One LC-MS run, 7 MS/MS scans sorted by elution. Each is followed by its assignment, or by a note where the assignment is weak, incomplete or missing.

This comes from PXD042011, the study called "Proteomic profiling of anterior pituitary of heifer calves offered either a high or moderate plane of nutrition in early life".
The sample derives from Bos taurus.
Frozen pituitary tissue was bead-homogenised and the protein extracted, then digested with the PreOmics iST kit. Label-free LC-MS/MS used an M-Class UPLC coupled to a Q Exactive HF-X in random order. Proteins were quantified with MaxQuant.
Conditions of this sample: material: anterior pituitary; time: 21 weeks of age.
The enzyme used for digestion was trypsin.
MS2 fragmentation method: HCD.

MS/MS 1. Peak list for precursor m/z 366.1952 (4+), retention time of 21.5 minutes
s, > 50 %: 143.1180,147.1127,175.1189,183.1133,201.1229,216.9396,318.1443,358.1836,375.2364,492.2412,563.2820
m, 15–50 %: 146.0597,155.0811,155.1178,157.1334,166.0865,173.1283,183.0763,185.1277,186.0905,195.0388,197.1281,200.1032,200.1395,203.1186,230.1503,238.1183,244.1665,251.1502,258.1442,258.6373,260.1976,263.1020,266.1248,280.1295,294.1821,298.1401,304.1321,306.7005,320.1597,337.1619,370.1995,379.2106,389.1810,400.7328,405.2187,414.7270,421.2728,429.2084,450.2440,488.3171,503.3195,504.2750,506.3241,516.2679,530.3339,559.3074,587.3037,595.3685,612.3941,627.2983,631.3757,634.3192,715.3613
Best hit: AQHLHQLAAD[-18.0106]TFK
Chance of being right: 45%
Runners-up: AQHLHQLAADT[-18.0106]FK (confidence 45%)
Precursor neutral mass: 1460.752 Da
Annotated peaks (first sequence): 147.1127 y1+, 183.0763 b2-NH3+, 200.1032 b2+, 294.1821 y2+, 337.1619 b3+, 358.1836 b6++, 379.2106 internal QHL, 414.7270 b7++, 450.2440 b4+, 492.2412 y4+, 516.2679 internal QHLH, 559.3074 a5+, 563.2820 y5+, 587.3037 b5+, 634.3192 y6+, 715.3613 b6+

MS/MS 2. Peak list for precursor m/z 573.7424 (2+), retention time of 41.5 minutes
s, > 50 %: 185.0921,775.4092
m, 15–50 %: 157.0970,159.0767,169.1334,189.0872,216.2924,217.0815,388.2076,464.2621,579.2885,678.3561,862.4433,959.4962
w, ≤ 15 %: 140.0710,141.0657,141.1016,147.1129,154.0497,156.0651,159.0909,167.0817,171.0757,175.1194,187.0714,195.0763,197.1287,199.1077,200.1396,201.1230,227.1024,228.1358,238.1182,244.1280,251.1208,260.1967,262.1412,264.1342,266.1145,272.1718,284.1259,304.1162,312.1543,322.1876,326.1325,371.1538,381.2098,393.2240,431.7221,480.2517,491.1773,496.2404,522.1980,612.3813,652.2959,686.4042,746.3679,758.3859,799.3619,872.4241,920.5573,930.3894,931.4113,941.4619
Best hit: SEMFNEFDK
Chance of being right: 75%
Runners-up: none in contention
Precursor neutral mass: 1145.470 Da
Annotated peaks: 147.1129 y1+, 189.0872 a2+, 217.0815 b2+, 244.1280 y2-H2O+, 262.1412 y2+, 652.2959 y5+, 799.3619 y6+, 930.3894 y7+

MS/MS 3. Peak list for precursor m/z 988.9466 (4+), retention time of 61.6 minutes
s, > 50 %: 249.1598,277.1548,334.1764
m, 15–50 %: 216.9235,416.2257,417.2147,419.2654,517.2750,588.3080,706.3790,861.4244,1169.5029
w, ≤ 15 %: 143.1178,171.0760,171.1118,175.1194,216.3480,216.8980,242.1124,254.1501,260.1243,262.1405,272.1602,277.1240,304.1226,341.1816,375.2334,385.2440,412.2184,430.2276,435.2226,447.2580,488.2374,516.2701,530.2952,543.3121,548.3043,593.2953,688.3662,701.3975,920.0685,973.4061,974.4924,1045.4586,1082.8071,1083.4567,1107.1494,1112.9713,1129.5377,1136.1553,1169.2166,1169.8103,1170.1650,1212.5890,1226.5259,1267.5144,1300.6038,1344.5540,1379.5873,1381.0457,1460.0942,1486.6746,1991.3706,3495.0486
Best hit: LYGITSALSQC[+57.0215]PEGHNYC[+57.0215]SVNNGGC[+57.0215]THLC[+57.0215]LATPGSR at M+1
Chance of being right: 85%
Runners-up: none in contention
PTMs: carbamidomethylation on C11, carbamidomethylation on C18, carbamidomethylation on C25 and carbamidomethylation on C29
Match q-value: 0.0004
Organism: Bos taurus
Precursor neutral mass: 3951.757 Da (M+1 peak)
Annotated peaks: 143.1178 internal GI-CO, 171.1118 internal GI, 175.1194 y1+, 242.1124 internal PGS, 249.1598 a2+, 254.1501 internal GIT-H2O, 260.1243 internal TSA, 272.1602 internal GIT, 277.1548 b2+, 334.1764 b3+, 416.2257 y4+, 419.2654 a4+, 435.2226 internal YGIT, 447.2580 b4+, 517.2750 y5+, 530.2952 b5-H2O+, 548.3043 b5+, 588.3080 y6+, 688.3662 b7-H2O+, 701.3975 y7+, 706.3790 b7+, 861.4244 y8+, 920.0685 y25+++, 973.4061 y26+++, 974.4924 y9+, 1082.8071 y29+++, 1169.5029 y21++, 1379.5873 y25++, 1486.6746 y14+

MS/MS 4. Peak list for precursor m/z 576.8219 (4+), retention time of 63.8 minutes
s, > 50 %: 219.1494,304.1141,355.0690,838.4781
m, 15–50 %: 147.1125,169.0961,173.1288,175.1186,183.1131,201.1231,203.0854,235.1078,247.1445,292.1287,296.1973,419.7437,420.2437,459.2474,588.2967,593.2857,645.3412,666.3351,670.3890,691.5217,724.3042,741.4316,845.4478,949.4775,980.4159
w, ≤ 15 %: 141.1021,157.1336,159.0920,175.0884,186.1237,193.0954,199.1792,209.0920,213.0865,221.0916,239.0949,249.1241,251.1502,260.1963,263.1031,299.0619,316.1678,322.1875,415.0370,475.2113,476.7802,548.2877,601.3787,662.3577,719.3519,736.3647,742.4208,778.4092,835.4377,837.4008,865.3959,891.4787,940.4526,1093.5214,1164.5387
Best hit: LSGQVLHVGGIFHLEDIKQGR at M+1
Chance of being right: 30%
Runners-up: none in contention
Precursor neutral mass: 2303.258 Da (M+1 peak)
Annotated peaks: 173.1288 a2+, 175.1186 y1+, 183.1131 b2-H2O+, 201.1231 b2+, 601.3787 y5+, 845.4478 y7+

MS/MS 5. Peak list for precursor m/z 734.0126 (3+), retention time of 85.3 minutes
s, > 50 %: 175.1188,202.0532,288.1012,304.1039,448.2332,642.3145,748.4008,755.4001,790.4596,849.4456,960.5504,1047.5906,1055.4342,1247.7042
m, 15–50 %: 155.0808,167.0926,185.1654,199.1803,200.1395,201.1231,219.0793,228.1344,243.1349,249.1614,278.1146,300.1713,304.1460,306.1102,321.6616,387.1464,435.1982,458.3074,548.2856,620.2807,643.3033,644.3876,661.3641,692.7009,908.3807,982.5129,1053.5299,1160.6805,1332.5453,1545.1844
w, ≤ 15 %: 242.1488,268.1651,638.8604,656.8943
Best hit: DEDARYSAFYNLLH[+57.0215]C[+57.0215]LR
Chance of being right: 90%
Runners-up: none in contention
PTMs: carbamidomethylation on H14 and carbamidomethylation on C15
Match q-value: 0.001
Precursor neutral mass: 2199.016 Da
Annotated peaks: 175.1188 y1+, 321.6616 y4++, 448.2332 y3+, 642.3145 y4+, 755.4001 y5+, 908.3807 b8+, 982.5129 y7+, 1055.4342 b9+, 1332.5453 b11+

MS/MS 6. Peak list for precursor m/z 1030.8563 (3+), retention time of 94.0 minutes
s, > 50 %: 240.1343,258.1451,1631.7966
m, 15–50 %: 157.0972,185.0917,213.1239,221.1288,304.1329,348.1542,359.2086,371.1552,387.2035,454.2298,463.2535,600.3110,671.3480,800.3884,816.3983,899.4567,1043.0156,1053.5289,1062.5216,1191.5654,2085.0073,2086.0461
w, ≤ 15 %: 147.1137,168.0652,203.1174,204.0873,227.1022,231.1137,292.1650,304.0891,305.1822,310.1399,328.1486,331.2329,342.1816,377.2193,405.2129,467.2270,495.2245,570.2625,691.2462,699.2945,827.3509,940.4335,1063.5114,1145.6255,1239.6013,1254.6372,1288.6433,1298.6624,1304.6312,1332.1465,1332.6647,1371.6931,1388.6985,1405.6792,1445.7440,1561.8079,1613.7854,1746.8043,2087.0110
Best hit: SPYFSGSSAFSPTIVSSDKETIEIIDLAK at M+1
Chance of being right: 60%
Runners-up: none in contention
Precursor neutral mass: 3089.547 Da (M+1 peak)
Annotated peaks: 147.1137 y1+, 157.0972 a2+, 185.0917 b2+, 331.2329 y3+, 348.1542 b3+, 467.2270 a4+, 495.2245 b4+, 1254.6372 y24++, 1371.6931 y26++, 1561.8079 y14+

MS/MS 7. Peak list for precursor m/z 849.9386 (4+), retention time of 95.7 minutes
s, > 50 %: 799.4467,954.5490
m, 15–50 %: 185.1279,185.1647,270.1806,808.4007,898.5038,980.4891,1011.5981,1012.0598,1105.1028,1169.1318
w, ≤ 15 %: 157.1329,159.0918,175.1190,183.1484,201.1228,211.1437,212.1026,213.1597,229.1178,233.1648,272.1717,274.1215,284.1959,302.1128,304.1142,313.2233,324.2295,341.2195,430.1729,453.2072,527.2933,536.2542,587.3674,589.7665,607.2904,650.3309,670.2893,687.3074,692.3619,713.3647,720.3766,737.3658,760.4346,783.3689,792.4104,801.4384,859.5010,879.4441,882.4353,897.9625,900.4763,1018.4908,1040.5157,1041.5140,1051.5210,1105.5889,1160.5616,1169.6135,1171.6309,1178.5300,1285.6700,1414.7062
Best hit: HSTVHVDELC[+57.0215]PLIVPNPGVAVIHDYADWIK at M+2
Chance of being right: 50%
Runners-up: none in contention
Precursor neutral mass: 3395.725 Da (M+2 peak)
Annotated peaks: 159.0918 W immonium, 453.2072 b8++, 589.7665 b10++, 792.4104 y14++, 897.9625 y16++, 1018.4908 b9+, 1160.5616 y9+, 1178.5300 b10+